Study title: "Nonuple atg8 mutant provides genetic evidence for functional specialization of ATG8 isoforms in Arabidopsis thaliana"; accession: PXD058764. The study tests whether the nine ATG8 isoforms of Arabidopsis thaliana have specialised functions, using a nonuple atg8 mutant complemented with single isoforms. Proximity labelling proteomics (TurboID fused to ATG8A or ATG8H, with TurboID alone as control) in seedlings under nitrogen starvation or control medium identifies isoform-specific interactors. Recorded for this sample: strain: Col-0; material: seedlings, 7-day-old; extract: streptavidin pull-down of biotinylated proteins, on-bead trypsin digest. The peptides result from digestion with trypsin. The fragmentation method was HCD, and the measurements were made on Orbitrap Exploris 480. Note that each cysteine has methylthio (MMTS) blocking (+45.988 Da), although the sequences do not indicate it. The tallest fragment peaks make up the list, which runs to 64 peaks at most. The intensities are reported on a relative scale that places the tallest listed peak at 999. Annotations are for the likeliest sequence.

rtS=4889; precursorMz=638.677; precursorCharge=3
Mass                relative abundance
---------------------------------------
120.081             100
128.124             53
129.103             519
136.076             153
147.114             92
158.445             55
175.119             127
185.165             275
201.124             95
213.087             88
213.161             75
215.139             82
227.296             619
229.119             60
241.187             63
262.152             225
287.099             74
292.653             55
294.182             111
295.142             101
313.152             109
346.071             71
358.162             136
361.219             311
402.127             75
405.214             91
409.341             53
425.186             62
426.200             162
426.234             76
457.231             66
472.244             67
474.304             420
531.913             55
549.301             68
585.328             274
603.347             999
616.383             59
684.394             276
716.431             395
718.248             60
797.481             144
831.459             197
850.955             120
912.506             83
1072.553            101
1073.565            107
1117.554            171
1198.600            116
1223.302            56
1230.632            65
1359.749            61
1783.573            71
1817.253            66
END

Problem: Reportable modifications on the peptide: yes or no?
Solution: No modifications to list.

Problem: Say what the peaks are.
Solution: 175.119: y1, 262.152: y2, 361.219: y3, 474.304: y4, 603.347: y5, 716.431: y6, 831.459: y7, 1117.554: y10, 1230.632: y11, 472.244: b4, 585.328: b5, 684.394: b6, 797.481: b7, 912.506: b8, 1198.600: b11, 185.165: int. IV-CO, 201.124: int. LD-CO, 213.161: int. IV, 229.119: int. LD, 287.099: int. DGN, 358.162: int. DEI, 402.127: int. DGND, 457.231: int. DEIV

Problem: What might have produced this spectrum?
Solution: VKDEIVLDGNDIELVSR, confident, 98%

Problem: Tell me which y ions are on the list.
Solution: y1, y2, y3, y4, y5, y6, y7, y10 and y11.

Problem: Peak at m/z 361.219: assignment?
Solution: m/z: 361.219 | Ion: y3 | Description: the last 3 residues (VSR), charge 1+

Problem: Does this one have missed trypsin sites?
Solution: Missed cleavages: 1; C-terminal to K2.